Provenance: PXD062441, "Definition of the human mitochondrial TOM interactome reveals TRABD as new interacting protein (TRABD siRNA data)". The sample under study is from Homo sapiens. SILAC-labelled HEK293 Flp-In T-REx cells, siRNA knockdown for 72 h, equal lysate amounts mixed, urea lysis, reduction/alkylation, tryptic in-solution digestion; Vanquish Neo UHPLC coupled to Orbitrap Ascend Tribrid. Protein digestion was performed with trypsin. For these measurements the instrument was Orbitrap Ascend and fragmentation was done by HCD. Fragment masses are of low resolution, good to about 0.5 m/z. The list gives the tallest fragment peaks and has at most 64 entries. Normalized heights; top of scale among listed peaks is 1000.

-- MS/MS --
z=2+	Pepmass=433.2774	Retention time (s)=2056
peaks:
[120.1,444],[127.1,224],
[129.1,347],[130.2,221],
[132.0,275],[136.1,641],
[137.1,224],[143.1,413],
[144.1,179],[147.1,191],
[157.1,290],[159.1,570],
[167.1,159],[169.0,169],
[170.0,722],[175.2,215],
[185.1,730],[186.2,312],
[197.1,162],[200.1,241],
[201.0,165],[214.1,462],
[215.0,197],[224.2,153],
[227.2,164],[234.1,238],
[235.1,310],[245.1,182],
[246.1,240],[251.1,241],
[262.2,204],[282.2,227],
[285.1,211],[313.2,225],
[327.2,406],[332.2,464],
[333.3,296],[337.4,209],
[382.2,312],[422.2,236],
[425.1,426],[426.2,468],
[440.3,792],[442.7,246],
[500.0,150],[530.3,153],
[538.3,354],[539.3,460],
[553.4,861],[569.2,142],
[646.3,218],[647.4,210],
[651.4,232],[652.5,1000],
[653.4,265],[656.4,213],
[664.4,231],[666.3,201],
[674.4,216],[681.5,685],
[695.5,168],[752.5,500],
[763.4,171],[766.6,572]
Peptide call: LAQILAAR[Label:13C(6)15N(4)] - confident, 99%
Mods: a heavy SILAC label on R8
Monoisotopic mass: 864.5421 Da
Matched intensity: 28%
Cleavages seen: 5 of 7
Protein: Deubiquitinase OTUD6B (OTUD6B, Q8N6M0)
Precursor neutral mass: 864.540 Da
Residues whose order the peaks leave open: A6-R8
Peaks accounted for: a2 at 157.1, b2-H2O or y1-H2O at 167.1, y1 or b2 at 185.1, b3 at 313.2, y3 at 327.2, b4 at 426.2, y4 at 440.3, b5 at 539.3, y5 at 553.4, b7-NH3 or y6-NH3 at 664.4, y6 at 681.5, y7 at 752.5